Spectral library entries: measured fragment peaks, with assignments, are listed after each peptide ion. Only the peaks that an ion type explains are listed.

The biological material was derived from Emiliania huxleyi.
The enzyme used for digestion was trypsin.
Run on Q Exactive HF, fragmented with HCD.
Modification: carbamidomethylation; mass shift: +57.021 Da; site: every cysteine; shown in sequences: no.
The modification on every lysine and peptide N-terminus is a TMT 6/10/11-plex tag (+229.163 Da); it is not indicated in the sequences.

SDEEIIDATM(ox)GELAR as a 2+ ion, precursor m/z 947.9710
157.11	2	y_1-H2O
158.09	18	y_1-NH3
159.08	4	internal DA-CO
175.12	62	y_1
187.07	3	internal DA
229.12	4	internal ID
229.13	3	y_2-NH3
230.17	100	whole tag
289.21	12	a_1
317.20	17	b_1
342.21	4	y_3-NH3
359.24	15	y_3
432.23	55	b_2
533.28	8	a_3
545.30	3	y_5
561.27	22	b_3
662.32	13	a_4
690.31	35	b_4
775.40	4	a_5
800.43	33	y_8-CH4SO
803.40	20	b_5
915.45	3	y_9-CH4SO
915.97	29	prec-CH4SO++
1003.51	3	a_7
1028.54	3	y_10-CH4SO
1031.51	19	b_7
1141.62	3	y_11-CH4SO
Posterior probability: 0.99

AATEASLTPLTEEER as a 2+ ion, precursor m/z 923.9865
112.09	2	imm R-NH3
157.11	2	y_1-H2O
158.09	7	y_1-NH3
175.12	33	y_1
183.15	9	internal PL-CO
197.13	2	internal LT-H2O
211.14	6	internal PL
213.09	2	internal TE-H2O
215.14	2	internal LT
230.17	100	whole tag
231.10	7	internal TE
241.08	4	internal EE-H2O
259.09	2	internal EE
273.21	31	a_1
287.14	5	y_2-NH3
294.18	10	internal LTP-H2O
301.21	53	b_1
304.16	22	y_2
312.19	7	internal LTP
344.25	14	a_2
360.14	2	internal TEE
372.24	30	b_2
433.20	12	y_3
445.30	4	a_3
455.28	7	b_3-H2O
473.29	18	b_3
570.28	2	internal PLTEE
574.34	10	a_4
584.32	2	b_4-H2O
602.33	29	b_4
673.37	17	b_5
742.39	9	b_6-H2O
760.40	12	b_6
845.49	2	a_7
855.48	9	b_7-H2O
873.43	11	y_7
873.49	6	b_7
914.98	5	prec-H2O++
956.52	7	b_8-H2O
974.48	2	y_8
974.54	9	b_8
1174.59	4	y_10
1245.63	2	y_11
Posterior probability: 0.99

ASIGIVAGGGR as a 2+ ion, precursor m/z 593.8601
112.09	10	imm R-NH3
157.11	3	y_1-H2O
158.09	26	y_1-NH3
173.13	4	internal SI-CO
175.12	27	y_1
201.12	5	internal SI
215.11	9	y_2-NH3
230.17	100	whole tag
232.14	3	y_2
243.11	3	internal AGGG
258.14	5	internal SIG
270.18	5	internal GIV
272.14	8	y_3-NH3
273.21	24	a_1
301.21	34	b_1
329.16	15	y_4-NH3
346.18	7	y_4
360.24	10	a_2
370.23	4	b_2-H2O
388.24	28	b_2
400.19	9	y_5-NH3
417.22	10	y_5
473.33	10	a_3
501.32	11	b_3
516.29	6	y_6
558.35	52	b_4
584.85	3	prec-H2O++
629.37	3	y_7
643.43	12	a_5
671.43	38	b_5
686.39	12	y_8
770.50	9	b_6
799.48	4	y_9
841.53	6	b_7
886.51	17	y_10
Posterior probability: 0.99